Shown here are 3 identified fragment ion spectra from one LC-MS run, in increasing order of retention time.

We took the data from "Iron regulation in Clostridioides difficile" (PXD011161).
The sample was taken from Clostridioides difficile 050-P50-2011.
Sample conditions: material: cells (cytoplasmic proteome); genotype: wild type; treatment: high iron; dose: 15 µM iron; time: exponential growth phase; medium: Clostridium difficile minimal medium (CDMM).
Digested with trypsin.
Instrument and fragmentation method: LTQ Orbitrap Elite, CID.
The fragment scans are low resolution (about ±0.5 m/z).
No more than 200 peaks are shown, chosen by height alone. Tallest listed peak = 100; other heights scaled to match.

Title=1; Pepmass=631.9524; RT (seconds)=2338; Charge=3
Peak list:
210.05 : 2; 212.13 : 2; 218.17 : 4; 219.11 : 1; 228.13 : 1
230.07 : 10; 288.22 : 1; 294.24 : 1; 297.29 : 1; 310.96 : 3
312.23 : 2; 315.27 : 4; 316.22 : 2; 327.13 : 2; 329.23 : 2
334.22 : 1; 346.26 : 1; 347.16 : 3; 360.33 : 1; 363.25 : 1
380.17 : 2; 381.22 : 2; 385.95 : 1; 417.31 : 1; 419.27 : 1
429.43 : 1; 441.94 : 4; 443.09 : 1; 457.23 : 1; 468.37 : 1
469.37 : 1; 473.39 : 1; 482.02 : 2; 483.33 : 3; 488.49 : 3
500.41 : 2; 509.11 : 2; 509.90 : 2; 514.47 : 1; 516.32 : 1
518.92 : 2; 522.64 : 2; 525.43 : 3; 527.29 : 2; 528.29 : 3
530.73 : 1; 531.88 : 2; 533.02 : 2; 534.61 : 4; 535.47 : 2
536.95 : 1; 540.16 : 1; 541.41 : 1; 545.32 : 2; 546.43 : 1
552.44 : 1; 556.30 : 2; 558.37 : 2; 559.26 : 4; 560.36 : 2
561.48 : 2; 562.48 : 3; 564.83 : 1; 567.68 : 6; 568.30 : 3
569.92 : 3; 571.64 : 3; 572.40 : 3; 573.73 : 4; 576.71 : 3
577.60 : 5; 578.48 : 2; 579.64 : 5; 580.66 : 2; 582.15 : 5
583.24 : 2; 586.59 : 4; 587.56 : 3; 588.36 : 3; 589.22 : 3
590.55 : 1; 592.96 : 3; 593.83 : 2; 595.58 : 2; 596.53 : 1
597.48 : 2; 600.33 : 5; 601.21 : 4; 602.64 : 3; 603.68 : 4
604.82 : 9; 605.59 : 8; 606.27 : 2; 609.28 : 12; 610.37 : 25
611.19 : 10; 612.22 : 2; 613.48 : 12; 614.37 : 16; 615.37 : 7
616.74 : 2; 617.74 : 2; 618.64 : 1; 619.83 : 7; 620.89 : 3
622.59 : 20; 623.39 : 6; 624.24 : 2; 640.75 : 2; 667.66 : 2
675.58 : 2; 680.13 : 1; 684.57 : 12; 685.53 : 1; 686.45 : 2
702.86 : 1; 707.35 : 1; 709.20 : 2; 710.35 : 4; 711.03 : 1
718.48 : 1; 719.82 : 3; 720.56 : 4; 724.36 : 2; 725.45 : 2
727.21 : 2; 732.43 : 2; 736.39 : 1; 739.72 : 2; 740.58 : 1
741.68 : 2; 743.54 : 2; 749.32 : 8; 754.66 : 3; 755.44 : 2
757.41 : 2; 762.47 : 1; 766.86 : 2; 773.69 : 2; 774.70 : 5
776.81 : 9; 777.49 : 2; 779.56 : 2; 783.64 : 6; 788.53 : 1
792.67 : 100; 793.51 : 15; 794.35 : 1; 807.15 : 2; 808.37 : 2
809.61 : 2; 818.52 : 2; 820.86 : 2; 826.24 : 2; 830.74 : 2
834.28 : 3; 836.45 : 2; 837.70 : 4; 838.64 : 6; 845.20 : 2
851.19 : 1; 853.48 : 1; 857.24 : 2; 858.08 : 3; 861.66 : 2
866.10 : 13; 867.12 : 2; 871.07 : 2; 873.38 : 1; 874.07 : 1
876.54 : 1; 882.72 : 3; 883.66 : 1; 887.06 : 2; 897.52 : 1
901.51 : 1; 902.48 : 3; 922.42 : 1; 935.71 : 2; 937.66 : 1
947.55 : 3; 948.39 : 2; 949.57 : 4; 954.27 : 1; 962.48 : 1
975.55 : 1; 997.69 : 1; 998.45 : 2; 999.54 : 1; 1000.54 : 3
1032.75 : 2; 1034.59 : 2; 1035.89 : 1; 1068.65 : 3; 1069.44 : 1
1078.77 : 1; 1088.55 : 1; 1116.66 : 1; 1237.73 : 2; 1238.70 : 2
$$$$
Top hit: YM[Oxidation]SESLVADKEYDEAK
Match confidence: 99%
Calculated monoisotopic mass: 1892.8350 Da | Share of listed intensity explained: 23% | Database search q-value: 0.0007 | Residues whose order the peaks leave open: S3-E4, V7-D13, A15-K16
Explained peaks: 218.17 y2+, 310.96 b2+, 347.16 y3+, 614.37 b5+, 615.37 b5+ isotope, 684.57 y12++, 727.21 b6+, 792.67 y14++, 866.10 y15++

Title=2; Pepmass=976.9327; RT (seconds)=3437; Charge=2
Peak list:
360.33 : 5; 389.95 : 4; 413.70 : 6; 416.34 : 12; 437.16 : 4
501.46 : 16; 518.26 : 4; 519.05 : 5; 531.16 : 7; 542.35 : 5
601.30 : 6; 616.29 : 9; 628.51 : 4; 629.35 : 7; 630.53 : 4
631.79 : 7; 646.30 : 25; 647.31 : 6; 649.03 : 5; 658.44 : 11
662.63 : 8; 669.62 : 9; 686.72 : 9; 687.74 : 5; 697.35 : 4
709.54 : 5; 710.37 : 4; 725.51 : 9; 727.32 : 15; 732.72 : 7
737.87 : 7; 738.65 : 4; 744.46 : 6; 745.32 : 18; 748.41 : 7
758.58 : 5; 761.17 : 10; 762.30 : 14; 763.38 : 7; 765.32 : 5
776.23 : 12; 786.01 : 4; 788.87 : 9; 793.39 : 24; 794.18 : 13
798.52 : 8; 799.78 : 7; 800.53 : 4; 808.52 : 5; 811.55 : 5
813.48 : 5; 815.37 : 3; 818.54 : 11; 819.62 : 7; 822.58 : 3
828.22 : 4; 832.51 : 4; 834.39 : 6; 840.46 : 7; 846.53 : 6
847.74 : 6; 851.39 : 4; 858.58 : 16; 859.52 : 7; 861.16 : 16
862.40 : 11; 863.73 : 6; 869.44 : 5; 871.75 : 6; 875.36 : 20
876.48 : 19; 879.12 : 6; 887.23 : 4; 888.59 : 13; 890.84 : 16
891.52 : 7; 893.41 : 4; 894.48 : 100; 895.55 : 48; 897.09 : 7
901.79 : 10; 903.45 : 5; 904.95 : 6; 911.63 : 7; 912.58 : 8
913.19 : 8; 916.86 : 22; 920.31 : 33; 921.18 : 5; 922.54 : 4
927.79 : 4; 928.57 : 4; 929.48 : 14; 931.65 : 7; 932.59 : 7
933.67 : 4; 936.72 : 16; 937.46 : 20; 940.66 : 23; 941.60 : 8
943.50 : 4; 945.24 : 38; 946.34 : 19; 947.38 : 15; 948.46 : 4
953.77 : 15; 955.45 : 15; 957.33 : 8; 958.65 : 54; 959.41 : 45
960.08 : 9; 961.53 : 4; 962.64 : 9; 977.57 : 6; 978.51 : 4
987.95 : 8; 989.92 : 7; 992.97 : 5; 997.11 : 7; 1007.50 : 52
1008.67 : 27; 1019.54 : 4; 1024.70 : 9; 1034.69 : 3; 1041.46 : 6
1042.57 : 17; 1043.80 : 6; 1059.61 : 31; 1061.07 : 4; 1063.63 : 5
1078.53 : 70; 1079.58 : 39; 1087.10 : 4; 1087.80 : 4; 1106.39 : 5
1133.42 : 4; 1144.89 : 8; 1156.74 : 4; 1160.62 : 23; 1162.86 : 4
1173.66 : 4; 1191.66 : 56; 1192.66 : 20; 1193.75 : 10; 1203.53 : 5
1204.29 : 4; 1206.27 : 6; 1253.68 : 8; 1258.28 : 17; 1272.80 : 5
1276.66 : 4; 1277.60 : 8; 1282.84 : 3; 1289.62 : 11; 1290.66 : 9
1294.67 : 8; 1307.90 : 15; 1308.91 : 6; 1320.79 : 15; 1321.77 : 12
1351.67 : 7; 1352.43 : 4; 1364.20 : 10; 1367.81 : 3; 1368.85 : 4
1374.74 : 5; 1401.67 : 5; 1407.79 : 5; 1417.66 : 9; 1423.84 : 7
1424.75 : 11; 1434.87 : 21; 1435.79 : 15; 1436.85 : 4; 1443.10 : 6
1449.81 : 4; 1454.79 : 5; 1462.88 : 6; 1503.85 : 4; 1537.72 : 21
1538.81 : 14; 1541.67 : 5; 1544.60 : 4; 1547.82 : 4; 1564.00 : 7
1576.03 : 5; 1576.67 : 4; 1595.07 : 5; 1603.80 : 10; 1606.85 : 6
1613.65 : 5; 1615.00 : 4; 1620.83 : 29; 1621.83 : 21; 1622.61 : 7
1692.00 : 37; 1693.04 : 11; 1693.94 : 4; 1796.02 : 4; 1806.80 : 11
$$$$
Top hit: NM[Oxidation]AGENEIALTFDDGPDK
Match confidence: 99%
Calculated monoisotopic mass: 1951.8469 Da | Share of listed intensity explained: 42% | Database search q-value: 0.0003 | Residues whose order the peaks leave open: G4-E5, G15-D17
Explained peaks: 416.34 y4+, 616.29 b6-NH3+, 629.35 y6-NH3+, 630.53 y6-NH3+ isotope, 646.30 y6+, 647.31 y6+ isotope, 745.32 b7-NH3+, 762.30 b7+, 763.38 b7+ isotope, 793.39 y7+, 875.36 b8+, 894.48 y8+, 895.55 y8+ isotope, 920.31 y17++, 929.48 b9-NH3+, 1007.50 y9+, 1008.67 y9+ isotope, 1042.57 b10-NH3+, 1059.61 b10+, 1078.53 y10+, 1079.58 y10+ isotope, 1160.62 b11+, 1173.66 y11-H2O+, 1191.66 y11+, 1192.66 y11+ isotope, 1289.62 b12-H2O+, 1320.79 y12+, 1321.77 y12+ isotope, 1434.87 y13+, 1435.79 y13+ isotope, 1537.72 b14+, 1538.81 b14+ isotope, 1603.80 y15-NH3+, 1620.83 y15+, 1621.83 y15+ isotope, 1692.00 y16+, 1693.04 y16+ isotope, 1806.80 b17+

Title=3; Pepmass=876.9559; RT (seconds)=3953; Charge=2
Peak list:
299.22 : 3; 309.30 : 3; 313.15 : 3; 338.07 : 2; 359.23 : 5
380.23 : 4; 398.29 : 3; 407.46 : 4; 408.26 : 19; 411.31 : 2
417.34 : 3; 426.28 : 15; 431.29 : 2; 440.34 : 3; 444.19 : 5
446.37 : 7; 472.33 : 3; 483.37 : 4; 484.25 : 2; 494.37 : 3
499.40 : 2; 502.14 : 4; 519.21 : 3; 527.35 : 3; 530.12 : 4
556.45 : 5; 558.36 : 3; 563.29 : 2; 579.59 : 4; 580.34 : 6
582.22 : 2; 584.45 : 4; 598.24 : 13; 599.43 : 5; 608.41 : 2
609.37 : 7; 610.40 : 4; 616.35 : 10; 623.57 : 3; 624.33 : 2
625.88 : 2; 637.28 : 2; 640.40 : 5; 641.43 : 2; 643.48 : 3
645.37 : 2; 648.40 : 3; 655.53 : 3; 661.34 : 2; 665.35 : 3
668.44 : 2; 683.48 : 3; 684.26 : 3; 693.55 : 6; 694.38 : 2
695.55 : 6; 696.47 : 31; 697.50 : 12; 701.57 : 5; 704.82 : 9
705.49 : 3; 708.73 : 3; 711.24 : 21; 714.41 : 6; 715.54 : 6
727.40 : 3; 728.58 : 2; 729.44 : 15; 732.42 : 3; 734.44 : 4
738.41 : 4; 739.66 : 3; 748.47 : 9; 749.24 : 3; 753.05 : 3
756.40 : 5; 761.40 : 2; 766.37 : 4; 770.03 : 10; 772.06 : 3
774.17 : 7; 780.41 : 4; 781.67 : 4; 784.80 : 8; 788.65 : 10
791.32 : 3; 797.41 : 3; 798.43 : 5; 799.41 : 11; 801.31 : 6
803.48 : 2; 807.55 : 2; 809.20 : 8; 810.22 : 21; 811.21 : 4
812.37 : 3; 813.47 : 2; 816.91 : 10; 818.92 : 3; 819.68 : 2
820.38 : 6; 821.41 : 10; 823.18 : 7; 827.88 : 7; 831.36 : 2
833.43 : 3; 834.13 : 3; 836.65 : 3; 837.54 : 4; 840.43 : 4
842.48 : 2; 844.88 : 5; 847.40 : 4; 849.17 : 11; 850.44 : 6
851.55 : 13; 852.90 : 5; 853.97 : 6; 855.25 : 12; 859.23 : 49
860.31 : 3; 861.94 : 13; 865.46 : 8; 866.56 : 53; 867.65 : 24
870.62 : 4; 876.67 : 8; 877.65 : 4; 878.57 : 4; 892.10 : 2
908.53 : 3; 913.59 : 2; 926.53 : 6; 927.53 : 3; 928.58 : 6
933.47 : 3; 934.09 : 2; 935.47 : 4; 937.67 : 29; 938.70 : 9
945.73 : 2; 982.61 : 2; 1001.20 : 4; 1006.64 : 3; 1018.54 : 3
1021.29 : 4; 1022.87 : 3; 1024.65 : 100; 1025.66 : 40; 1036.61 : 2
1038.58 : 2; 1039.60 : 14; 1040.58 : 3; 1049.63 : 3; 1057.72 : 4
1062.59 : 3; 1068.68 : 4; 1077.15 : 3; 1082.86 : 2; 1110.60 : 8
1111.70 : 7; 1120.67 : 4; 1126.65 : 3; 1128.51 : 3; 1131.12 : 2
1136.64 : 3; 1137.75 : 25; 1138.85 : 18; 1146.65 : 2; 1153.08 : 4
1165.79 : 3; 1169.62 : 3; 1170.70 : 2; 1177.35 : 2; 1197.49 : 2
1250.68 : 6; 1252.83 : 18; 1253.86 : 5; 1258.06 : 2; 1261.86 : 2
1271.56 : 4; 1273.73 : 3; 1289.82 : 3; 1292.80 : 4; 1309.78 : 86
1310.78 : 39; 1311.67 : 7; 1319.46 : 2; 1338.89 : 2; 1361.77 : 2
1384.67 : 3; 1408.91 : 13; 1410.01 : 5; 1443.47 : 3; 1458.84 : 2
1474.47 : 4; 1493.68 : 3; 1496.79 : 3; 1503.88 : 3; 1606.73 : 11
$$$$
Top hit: EGASVGDISAGLSYSVIK
Match confidence: 99%
Calculated monoisotopic mass: 1751.8941 Da | Share of listed intensity explained: 46% | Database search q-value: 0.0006 | Residues whose order the peaks leave open: E1-A3, G11-L12, S15-K18
Explained peaks: 426.28 b5-H2O+, 444.19 b5+, 446.37 y4+, 483.37 b6-H2O+, 598.24 b7-H2O+, 599.43 b7-H2O+ isotope, 609.37 y5+, 616.35 b7+, 696.47 y6+, 697.50 y6+ isotope, 729.44 b8+, 748.47 y15++, 798.43 b9-H2O+, 866.56 y8+, 867.65 y8+ isotope, 926.53 b11-H2O+, 927.53 b11-H2O+ isotope, 937.67 y9+, 938.70 y9+ isotope, 1006.64 y10-H2O+, 1024.65 y10+, 1025.66 y10+ isotope, 1039.60 b12-H2O+, 1040.58 b12-H2O+ isotope, 1120.67 y11-NH3+, 1126.65 b13-H2O+, 1137.75 y11+, 1138.85 y11+ isotope, 1252.83 y12+, 1253.86 y12+ isotope, 1292.80 y13-NH3+, 1309.78 y13+, 1310.78 y13+ isotope, 1408.91 y14+, 1410.01 y14+ isotope